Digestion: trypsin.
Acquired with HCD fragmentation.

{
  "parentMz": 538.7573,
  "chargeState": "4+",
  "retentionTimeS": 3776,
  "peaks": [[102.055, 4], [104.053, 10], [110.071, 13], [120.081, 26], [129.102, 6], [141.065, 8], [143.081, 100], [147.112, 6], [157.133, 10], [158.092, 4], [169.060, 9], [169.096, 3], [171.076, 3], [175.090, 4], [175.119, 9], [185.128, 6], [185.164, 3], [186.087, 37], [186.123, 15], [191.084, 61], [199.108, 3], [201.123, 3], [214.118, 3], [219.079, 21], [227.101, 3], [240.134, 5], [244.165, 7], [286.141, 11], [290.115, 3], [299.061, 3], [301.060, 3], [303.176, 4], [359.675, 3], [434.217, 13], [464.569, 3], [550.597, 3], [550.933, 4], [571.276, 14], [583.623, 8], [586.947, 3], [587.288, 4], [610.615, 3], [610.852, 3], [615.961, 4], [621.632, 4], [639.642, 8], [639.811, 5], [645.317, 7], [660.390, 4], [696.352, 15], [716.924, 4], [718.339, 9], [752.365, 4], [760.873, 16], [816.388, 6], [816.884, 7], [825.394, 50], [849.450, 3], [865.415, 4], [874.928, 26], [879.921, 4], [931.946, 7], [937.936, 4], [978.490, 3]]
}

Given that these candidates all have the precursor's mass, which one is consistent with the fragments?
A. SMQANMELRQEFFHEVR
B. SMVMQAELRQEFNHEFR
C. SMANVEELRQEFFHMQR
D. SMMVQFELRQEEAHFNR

C
For the b and y ions, the match counts are 3 for A, 3 for B, 21 for C and 3 for D.

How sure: 0.99
Annotated peaks: 102.055 immonium E; 104.053 immonium M; 110.071 immonium H; 120.081 immonium F; 158.092 y1-NH3; 175.119 y1; 186.087 int(AN); 186.123 int(NV-CO); 191.084 a2; 214.118 int(NV); 219.079 b2; 286.141 y4^2; 290.115 b3; 303.176 y2; 359.675 y5^2; 434.217 y3; 464.569 y10^3; 550.597 y12^3; 550.933 y12^3 isotope; 571.276 y4; 583.623 y13^3; 621.632 y14^3; 639.811 y9^2; 645.317 y15^3; 696.352 y10^2; 718.339 y5; 752.365 y11-NH3^2; 760.873 y11^2; 816.388 y12-H2O^2; 816.884 y12-NH3^2; 825.394 y12^2; 865.415 y6; 874.928 y13^2; 931.946 y14^2